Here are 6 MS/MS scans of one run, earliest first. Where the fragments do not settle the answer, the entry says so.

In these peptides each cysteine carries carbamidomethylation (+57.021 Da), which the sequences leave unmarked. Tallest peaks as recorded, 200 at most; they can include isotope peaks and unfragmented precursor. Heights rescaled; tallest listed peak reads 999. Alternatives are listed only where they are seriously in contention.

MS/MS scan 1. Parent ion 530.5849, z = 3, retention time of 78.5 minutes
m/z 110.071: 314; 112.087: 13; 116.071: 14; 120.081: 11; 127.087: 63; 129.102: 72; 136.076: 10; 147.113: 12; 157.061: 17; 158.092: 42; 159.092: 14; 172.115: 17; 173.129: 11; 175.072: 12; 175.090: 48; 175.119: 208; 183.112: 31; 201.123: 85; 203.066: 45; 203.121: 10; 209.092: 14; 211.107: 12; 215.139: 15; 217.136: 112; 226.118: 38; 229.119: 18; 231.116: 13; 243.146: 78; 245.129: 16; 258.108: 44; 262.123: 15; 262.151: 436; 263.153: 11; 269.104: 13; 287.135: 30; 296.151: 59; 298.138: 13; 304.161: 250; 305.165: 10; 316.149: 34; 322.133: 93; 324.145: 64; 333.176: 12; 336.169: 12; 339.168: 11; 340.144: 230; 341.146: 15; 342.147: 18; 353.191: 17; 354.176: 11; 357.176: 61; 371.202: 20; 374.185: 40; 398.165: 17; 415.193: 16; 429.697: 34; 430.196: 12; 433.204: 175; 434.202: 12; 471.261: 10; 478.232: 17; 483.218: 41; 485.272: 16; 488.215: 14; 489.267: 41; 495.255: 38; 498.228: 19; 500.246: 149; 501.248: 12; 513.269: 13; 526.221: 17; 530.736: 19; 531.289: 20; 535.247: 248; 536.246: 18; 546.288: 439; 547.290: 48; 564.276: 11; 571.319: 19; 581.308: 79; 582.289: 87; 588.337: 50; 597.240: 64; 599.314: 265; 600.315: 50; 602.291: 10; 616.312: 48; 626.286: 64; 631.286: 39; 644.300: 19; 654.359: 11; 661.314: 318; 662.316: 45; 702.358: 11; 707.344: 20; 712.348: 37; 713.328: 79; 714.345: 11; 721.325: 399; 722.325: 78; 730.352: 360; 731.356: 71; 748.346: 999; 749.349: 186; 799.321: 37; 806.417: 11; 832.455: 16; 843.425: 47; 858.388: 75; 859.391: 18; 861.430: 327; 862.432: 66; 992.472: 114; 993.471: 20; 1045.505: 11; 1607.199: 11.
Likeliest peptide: none found

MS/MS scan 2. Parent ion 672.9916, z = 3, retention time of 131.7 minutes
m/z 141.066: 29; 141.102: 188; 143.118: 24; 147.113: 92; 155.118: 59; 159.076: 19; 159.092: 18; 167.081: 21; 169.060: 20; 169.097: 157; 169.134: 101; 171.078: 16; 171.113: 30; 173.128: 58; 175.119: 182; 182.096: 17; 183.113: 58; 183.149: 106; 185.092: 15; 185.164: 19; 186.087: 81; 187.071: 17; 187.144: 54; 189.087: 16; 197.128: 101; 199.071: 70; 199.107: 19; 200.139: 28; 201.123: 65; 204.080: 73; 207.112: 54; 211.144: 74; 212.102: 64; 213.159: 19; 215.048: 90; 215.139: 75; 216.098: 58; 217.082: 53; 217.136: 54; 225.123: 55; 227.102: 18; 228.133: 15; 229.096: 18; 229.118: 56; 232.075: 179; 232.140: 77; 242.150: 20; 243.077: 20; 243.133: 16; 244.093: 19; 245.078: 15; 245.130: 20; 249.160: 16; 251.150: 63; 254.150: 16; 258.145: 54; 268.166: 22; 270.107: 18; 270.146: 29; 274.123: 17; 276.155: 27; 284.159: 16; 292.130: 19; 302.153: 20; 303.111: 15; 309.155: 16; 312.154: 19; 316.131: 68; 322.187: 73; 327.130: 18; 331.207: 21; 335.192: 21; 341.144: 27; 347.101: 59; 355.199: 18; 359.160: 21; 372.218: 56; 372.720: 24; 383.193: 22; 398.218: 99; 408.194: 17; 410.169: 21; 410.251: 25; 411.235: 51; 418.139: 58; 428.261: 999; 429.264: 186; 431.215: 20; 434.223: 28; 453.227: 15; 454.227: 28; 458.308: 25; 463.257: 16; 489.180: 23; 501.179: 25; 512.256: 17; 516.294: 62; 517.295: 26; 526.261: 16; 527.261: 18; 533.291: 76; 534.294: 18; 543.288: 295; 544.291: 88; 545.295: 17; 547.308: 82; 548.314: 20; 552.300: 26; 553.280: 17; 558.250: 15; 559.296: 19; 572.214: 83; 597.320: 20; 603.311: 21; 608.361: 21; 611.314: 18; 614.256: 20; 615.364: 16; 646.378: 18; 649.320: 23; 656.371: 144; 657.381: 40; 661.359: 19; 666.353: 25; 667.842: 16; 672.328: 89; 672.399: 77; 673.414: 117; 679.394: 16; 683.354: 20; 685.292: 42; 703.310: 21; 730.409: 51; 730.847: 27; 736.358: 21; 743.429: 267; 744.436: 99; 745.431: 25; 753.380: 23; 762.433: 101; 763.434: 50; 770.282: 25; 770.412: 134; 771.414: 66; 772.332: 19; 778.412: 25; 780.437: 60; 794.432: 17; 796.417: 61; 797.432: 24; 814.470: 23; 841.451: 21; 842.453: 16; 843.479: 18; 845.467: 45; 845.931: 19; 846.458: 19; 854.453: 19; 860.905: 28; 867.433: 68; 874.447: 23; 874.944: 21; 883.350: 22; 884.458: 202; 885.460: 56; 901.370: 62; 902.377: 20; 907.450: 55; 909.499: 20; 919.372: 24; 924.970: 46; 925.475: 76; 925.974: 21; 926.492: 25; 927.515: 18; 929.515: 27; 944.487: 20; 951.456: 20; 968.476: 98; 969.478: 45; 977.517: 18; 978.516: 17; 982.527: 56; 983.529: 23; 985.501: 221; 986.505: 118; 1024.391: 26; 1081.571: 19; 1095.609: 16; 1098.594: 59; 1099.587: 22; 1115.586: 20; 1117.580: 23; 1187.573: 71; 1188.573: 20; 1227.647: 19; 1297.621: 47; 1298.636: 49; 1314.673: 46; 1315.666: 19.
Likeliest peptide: ACADATLSQ(deam)ITNNIDPVGR
Reliability: 95%
Matched intensity: 49%
Species: Mus musculus
Matched peaks:
| m/z | ion |
|---|---|
| 428.261 | y4 |
| 543.288 | y5 |
| 985.501 | y9 |
| 884.458 | y8 |
| 429.264 | y4 13C |
| 175.119 | y1 |
| 232.075 | b2 |
| 656.371 | y6 |
| 770.412 | y7 |
| 986.505 | y9 13C |
| 169.134 | int(PV-CO) |
| 197.128 | int(PV) |
| 968.476 | y9-NH3 |
| 544.291 | y5 13C |
| 572.214 | b6-H2O |
| 232.140 | y2 |
| 215.139 | int(TL) |
| 204.080 | a2 |
| 199.071 | int(SQ(deam)-H2O) |
| 867.433 | y8-NH3 |
| 771.414 | y7 13C |
| 201.123 | int(LS) |
| 901.370 | b9-H2O |
| 1098.594 | y10 |
| 347.101 | int(CAD) |
| 183.113 | int(LS-H2O) |
| 418.139 | b4 |
| 173.128 | int(LS-CO) |
| 216.098 | int(TN) |
| 885.460 | y8 13C |
| 229.118 | int(ID) |
| 187.144 | int(TL-CO) |
| 217.082 | int(SQ(deam)) |
| 411.235 | y4-NH3 |
| 1314.673 | y12 |
| 969.478 | y9-NH3 13C |
| 685.292 | b7-H2O |
| 657.381 | y6 13C |
| 434.223 | y8-NH3(2+) |
| 200.139 | int(NI-CO) |
| 410.251 | y4-H2O |
| 489.180 | b5 |
| 649.320 | y12-NH3(2+) |
| 331.207 | y3 |
| 703.310 | b7 |
| 431.215 | int(TLSQ(deam)) |
| 902.377 | b9-H2O 13C |
| 1315.666 | y12 13C |
| 312.154 | int(DPV) |
| 1081.571 | y10-NH3 |
| 159.076 | int(AD-CO) |
| 772.332 | b8-H2O |
| 187.071 | int(AD) |
| 545.295 | y5 13C2 |
| 243.133 | int(Q(deam)I) |
| 526.261 | y5-NH3 |
| 189.087 | int(SQ(deam)-CO) |
| 254.150 | int(PVG) |
| 303.111 | b3 |
| 228.133 | int(NI) |

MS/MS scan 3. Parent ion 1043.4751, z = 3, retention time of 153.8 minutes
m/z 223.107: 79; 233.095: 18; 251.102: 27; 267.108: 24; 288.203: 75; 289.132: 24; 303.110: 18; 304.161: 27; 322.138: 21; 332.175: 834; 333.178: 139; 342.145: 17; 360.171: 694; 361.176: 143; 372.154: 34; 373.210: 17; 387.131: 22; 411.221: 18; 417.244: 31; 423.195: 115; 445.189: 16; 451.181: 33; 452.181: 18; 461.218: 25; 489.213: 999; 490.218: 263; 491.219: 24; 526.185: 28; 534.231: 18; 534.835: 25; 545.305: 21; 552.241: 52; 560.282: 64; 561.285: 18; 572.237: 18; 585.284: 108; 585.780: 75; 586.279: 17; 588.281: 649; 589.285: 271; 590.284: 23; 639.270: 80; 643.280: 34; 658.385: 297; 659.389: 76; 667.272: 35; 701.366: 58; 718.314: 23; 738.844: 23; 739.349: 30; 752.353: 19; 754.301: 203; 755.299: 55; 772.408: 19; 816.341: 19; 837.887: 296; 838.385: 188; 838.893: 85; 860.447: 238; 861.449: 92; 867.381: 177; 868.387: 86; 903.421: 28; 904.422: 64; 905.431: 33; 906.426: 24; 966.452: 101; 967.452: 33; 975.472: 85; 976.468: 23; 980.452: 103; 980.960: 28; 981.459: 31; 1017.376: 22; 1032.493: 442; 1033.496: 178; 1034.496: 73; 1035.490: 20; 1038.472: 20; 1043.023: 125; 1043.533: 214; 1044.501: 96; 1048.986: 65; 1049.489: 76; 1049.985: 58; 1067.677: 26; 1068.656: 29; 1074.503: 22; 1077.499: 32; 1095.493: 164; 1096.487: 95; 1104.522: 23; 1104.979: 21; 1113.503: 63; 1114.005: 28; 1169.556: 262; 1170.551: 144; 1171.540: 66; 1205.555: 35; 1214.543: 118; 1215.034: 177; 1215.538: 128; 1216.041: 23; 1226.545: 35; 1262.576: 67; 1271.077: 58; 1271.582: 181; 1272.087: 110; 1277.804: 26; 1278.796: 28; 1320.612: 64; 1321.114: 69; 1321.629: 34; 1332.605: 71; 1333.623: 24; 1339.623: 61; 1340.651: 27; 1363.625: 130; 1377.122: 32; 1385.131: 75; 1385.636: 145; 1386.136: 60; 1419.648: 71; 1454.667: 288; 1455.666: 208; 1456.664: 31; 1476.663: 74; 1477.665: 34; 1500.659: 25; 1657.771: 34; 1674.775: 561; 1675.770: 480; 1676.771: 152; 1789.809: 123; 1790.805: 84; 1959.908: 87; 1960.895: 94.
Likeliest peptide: (+26)-FWEVISDEHGIDPTGSYHGDSDLQLER
Reliability: 85%
Matched intensity: 75%
Matched peaks:
| m/z | ion |
|---|---|
| 489.213 | b3 |
| 332.175 | a2 |
| 360.171 | b2 |
| 588.281 | b4 |
| 1674.775 | y15 |
| 1675.770 | y15 13C |
| 1032.493 | y9 |
| 658.385 | y5 |
| 837.887 | y15(2+) |
| 1454.667 | b12 |
| 589.285 | b4 13C |
| 490.218 | b3 13C |
| 1169.556 | y10 |
| 860.447 | y7 |
| 1455.666 | b12 13C |
| 838.385 | y15(2+) 13C |
| 1033.496 | y9 13C |
| 1676.771 | y15 13C2 |
| 1385.636 | y25(2+) 13C |
| 1170.551 | y10 13C |
| 361.176 | b2 13C |
| 333.178 | a2 13C |
| 1789.809 | y16 |
| 1214.543 | y22(2+) |
| 423.195 | int(HGID) |
| 585.284 | y10(2+) |
| 980.452 | b17(2+) |
| 861.449 | y7 13C |
| 975.472 | y8 |
| 838.893 | y15(2+) 13C2 |
| 1790.805 | y16 13C |
| 223.107 | int(SY-CO) |
| 1049.489 | b18(2+) 13C |
| 659.389 | y5 13C |
| 1385.131 | y25(2+) |
| 585.780 | y10(2+) 13C |
| 1476.663 | y13 |
| 1034.496 | y9 13C2 |
| 1419.648 | y12 |
| 1332.605 | y11 |
| 1321.114 | y24(2+) 13C |
| 1262.576 | y23-NH3(2+) |
| 1048.986 | b18(2+) |
| 1320.612 | y24(2+) |
| 1113.503 | y20(2+) |
| 1339.623 | b11 |
| 1386.136 | y25(2+) 13C2 |
| 701.366 | b5 |
| 1049.985 | b18(2+) 13C2 |
| 1271.077 | y23(2+) |
| 1226.545 | b10 |
| 1657.771 | y15-NH3 |
| 1477.665 | y13 13C |
| 643.280 | int(PTGSYH) |
| 1077.499 | b19(2+) |
| 417.244 | y3 |
| 981.459 | b17(2+) 13C2 |
| 1456.664 | b12 13C2 |
| 739.349 | y13(2+) 13C |
| 980.960 | b17(2+) 13C |
| 1114.005 | y20(2+) 13C |
| 903.421 | b7 |
| 251.102 | int(SY) |
| 304.161 | y2 |
| 461.218 | a3 |
| 267.108 | int(EH) |
| 491.219 | b3 13C2 |
| 976.468 | y8 13C |
| 738.844 | y13(2+) |
| 590.284 | b4 13C2 |
| 545.305 | y4 |
| 1104.979 | y20-NH3(2+) |
| 1035.490 | y9 13C3 |
| 586.279 | y10(2+) 13C2 |

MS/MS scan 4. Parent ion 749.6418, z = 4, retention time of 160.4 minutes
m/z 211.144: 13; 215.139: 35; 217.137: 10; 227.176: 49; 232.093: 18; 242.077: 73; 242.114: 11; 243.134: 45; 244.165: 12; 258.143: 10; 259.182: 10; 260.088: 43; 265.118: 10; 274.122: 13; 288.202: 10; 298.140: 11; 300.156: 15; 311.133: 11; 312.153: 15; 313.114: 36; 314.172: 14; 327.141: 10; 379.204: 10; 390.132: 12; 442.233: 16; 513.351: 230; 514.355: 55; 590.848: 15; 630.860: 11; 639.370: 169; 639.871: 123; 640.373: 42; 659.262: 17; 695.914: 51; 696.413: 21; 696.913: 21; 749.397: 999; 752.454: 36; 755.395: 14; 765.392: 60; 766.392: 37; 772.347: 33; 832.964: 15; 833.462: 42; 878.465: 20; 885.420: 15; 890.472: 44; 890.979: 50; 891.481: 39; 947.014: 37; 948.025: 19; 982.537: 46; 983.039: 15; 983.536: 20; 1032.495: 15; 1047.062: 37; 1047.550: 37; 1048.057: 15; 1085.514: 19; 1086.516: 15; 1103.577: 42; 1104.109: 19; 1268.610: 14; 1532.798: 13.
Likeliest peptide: unassigned

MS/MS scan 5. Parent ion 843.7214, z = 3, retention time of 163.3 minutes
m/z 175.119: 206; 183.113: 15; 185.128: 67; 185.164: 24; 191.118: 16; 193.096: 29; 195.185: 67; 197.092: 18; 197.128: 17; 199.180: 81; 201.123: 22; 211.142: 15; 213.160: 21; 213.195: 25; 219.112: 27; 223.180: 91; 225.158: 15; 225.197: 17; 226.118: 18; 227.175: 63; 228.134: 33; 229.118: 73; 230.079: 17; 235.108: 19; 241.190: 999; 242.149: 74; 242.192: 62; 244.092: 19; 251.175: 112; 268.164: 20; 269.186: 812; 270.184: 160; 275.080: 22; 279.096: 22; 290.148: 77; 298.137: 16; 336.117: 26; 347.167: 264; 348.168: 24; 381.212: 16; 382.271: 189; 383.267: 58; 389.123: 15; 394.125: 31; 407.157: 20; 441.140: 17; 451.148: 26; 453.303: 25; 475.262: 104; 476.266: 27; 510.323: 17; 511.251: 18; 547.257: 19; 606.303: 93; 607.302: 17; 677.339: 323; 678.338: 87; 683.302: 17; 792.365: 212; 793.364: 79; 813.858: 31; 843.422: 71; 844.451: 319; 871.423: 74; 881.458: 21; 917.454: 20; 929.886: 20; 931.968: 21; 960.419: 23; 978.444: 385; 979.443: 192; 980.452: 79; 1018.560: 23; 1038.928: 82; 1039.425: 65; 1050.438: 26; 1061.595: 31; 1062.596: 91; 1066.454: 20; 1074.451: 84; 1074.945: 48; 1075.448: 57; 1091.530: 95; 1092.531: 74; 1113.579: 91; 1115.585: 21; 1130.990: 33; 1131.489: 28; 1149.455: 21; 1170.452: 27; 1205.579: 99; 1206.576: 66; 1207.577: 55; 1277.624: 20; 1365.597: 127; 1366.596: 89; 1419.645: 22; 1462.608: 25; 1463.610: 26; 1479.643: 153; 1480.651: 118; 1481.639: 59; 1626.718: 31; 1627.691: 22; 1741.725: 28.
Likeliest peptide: (ac)-LLLAGYDDFNCNIWDAMKGDR
Reliability: 85%
Matched intensity: 77%
Species: Mus musculus
Matched peaks:
| m/z | ion |
|---|---|
| 241.190 | a2 |
| 269.186 | b2 |
| 978.444 | y8 |
| 677.339 | y6 |
| 347.167 | y3 |
| 792.365 | y7 |
| 175.119 | y1 |
| 979.443 | y8 13C |
| 382.271 | b3 |
| 1479.643 | y12 |
| 1365.597 | y11 |
| 1480.651 | y12 13C |
| 251.175 | b2-H2O |
| 475.262 | y4 |
| 1205.579 | y10 |
| 1091.530 | y9 |
| 606.303 | y5 |
| 1366.596 | y11 13C |
| 678.338 | y6 13C |
| 1074.451 | y18(2+) |
| 1038.928 | y17(2+) |
| 199.180 | int(LL-CO) |
| 793.364 | y7 13C |
| 980.452 | y8 13C2 |
| 290.148 | y2 |
| 1092.531 | y9 13C |
| 242.149 | int(LAG) |
| 185.128 | int(LA) |
| 1206.576 | y10 13C |
| 1039.425 | y17(2+) 13C |
| 227.175 | int(LL) |
| 242.192 | a2 13C |
| 1075.448 | y18(2+) 13C2 |
| 1207.577 | y10 13C2 |
| 1074.945 | y18(2+) 13C |
| 228.134 | int(NI) |
| 1130.990 | y19(2+) |
| 394.125 | int(YDD) |
| 1626.718 | y13 |
| 813.858 | y13(2+) |
| 1741.725 | y14 |
| 1131.489 | y19(2+) 13C |
| 476.266 | y4 13C |
| 1463.610 | y12-NH3 13C |
| 451.148 | int(GYDD) |
| 336.117 | int(GYD) |
| 1462.608 | y12-NH3 |
| 453.303 | b4 |
| 348.168 | y3 13C |
| 279.096 | int(YD) |
| 275.080 | int(NC) |
| 407.157 | int(AGYD) |
| 510.323 | b5 |
| 607.302 | y5 13C |
| 683.302 | y11(2+) |
| 389.123 | int(NCN) |

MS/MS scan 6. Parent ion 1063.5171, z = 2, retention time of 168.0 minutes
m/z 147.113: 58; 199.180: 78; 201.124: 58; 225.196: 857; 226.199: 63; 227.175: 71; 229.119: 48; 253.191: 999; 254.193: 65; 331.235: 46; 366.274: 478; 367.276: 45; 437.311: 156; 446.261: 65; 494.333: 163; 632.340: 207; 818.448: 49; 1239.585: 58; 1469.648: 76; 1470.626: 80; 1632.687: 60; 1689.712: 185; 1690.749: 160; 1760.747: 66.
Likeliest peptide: (+26)-LLLAGYDDFNCSVWDALK
Reliability: 90%
Matched intensity: 92%
Species: Mus musculus
Matched peaks:
| m/z | ion |
|---|---|
| 253.191 | b2 |
| 225.196 | a2 |
| 366.274 | b3 |
| 632.340 | y5 |
| 1689.712 | y14 |
| 494.333 | b5 |
| 437.311 | b4 |
| 199.180 | int(LL-CO) |
| 1469.648 | y12 |
| 227.175 | int(LL) |
| 1760.747 | y15 |
| 446.261 | y4 |
| 254.193 | b2 13C |
| 226.199 | a2 13C |
| 1632.687 | y13 |
| 147.113 | y1 |
| 1239.585 | y10 |
| 818.448 | y7 |
| 331.235 | y3 |
| 367.276 | b3 13C |

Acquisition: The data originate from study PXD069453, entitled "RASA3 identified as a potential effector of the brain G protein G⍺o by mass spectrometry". Sample source (organism): Mus musculus. The study asks whether activated Gαo directly binds effector proteins in the brain. Gαo complexes were immunopurified from mouse brain lysates pretreated with GDP or GTPγS, with control IgG immunoprecipitations as negative controls, in triplicate, and analysed by LC-MS/MS to find proteins enriched with active Gαo. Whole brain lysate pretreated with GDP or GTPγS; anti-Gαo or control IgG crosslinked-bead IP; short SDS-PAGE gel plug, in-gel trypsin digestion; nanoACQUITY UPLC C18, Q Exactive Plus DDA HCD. The sample: material: whole brain lysate immunoprecipitate; treatment: anti-Gαo IP, GDP; dose: 100 µM nucleotide; extract: gel plug in-gel tryptic digest. The peptides come from proteins digested with trypsin. Measurements were performed with Q Exactive Plus as the instrument.